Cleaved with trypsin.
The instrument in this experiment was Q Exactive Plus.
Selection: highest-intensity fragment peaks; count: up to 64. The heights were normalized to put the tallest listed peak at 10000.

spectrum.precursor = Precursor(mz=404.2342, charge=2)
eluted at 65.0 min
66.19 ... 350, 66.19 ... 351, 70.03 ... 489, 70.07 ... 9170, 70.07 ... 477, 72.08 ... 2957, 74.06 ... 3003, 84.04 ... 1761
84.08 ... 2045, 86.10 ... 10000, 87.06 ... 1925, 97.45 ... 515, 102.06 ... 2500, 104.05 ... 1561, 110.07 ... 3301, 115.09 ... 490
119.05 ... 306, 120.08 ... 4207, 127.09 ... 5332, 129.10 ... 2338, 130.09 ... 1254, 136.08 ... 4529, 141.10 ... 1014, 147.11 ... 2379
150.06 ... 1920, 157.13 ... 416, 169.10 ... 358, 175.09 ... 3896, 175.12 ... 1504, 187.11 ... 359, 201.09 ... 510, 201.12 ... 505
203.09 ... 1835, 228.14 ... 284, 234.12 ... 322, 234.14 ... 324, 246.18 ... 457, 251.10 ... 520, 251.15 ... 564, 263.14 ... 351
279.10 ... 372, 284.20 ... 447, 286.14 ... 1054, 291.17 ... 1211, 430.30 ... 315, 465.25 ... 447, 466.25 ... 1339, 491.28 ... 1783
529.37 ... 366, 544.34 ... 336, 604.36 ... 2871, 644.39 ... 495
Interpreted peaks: 86.10 -> L/I immonium, 136.08 -> Y immonium, 72.08 -> V immonium, 147.11 -> y1, 129.10 -> y1-H2O, 84.08 -> K-NH3 immonium, 130.09 -> y1-NH3, 286.14 -> internal DVA, 251.10 -> a2, 644.39 -> y6, 246.18 -> y2, 284.20 -> internal VAL, 279.10 -> b2, 529.37 -> y5, 430.30 -> y4
Potential peptides: {"YDVALVK": "leaning"}